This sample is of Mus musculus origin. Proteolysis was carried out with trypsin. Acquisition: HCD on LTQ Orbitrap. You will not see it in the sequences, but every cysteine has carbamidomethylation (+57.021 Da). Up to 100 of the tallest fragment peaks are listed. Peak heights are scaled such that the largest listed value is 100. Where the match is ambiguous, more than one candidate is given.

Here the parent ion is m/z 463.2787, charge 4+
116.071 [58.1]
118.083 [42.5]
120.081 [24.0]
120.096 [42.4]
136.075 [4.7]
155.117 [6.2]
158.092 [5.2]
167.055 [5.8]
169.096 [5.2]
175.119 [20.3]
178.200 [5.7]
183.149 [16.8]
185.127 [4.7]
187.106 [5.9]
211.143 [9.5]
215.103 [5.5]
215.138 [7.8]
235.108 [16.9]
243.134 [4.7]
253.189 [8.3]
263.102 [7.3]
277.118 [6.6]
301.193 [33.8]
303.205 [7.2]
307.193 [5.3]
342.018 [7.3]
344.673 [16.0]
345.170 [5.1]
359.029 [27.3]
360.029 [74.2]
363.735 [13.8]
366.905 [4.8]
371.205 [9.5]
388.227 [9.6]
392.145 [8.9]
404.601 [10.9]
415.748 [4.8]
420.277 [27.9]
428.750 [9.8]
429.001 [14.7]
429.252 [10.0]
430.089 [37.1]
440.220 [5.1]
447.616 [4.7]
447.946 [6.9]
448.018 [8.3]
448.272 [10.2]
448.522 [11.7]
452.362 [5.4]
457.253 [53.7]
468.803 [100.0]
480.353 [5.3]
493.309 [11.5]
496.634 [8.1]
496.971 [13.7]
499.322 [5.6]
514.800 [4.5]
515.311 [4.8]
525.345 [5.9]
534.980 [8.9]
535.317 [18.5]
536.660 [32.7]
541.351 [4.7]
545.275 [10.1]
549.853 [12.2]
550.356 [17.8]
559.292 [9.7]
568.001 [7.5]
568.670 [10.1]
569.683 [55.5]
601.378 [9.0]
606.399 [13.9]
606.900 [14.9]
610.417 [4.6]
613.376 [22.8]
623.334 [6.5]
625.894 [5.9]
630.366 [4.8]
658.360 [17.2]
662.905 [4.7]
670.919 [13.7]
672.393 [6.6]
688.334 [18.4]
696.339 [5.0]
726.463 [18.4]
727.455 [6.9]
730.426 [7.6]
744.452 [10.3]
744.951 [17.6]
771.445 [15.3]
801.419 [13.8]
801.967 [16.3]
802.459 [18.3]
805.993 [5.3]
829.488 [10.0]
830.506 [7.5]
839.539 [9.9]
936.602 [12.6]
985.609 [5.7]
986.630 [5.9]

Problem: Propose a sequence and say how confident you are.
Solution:
- (me2)-DVCK(me2)ELLPLIK(me2)PQGR (90%)

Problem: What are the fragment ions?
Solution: a1 116.071, y1-NH3 158.092, y1 175.119, a2 215.138, b2 243.134, y5++ 307.193, b5++ 344.673, y6++ 363.735, y7++ 420.277, y4 457.253, y8++ 468.803, int(PLIK(me2)) 480.353, y9++ 525.345, y13+++ 536.660, int(VCK(me2)E) 545.275, b4 559.292, y14+++ 569.683, y5 613.376, b5 688.334, y6 726.463, b6 801.419, b14-H2O++ 829.488, y7 839.539, y8 936.602

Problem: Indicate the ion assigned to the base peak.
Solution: The m/z 468.803 peak is y8++, meaning the last 8 residues (PLIKPQGR), charge 2+.

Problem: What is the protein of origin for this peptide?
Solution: Carbonyl reductase [NADPH] 1 (Cbr1, P48758), residues 120 to 134.

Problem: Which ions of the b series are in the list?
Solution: b2, b4, b5 and b6.